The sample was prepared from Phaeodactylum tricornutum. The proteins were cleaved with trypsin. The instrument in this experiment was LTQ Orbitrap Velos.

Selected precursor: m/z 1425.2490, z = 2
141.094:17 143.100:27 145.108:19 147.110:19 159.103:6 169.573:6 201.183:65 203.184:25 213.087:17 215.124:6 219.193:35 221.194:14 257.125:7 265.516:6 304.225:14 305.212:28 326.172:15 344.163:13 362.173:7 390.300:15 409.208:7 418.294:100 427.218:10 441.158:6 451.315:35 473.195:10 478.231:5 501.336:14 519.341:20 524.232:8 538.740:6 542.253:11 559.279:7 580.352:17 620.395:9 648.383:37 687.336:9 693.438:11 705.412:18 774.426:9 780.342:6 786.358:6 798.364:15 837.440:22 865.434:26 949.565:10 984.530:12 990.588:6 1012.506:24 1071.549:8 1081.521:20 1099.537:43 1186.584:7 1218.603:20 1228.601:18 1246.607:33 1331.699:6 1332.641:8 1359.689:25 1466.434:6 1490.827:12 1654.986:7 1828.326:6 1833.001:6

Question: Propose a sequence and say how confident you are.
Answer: (+304.21)-LTQ(+0.98)GC(+57.02)FSFLPDLTDQQIEK(+304.21) (confidence 99%)

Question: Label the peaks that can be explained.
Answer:
y1: 451.315
y2: 580.352
y3: 693.438
y5: 949.565
b1: 418.294
b2: 519.341
b3: 648.383
b4: 705.412
b5: 865.434
b6: 1012.506
b7: 1099.537
b8: 1246.607
b9: 1359.689
y14-NH3^2+: 984.530
b2-H2O: 501.336
b7-H2O: 1081.521
b8-H2O: 1228.601
a1: 390.300
a3: 620.395
a5: 837.440
a8: 1218.603
a9: 1331.699
internal PD: 213.087
internal QQ: 257.125
internal LPD: 326.172
internal PDLT: 427.218
internal TDQQ: 473.195
cleaved tag: 305.212

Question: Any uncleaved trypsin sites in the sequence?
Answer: Zero.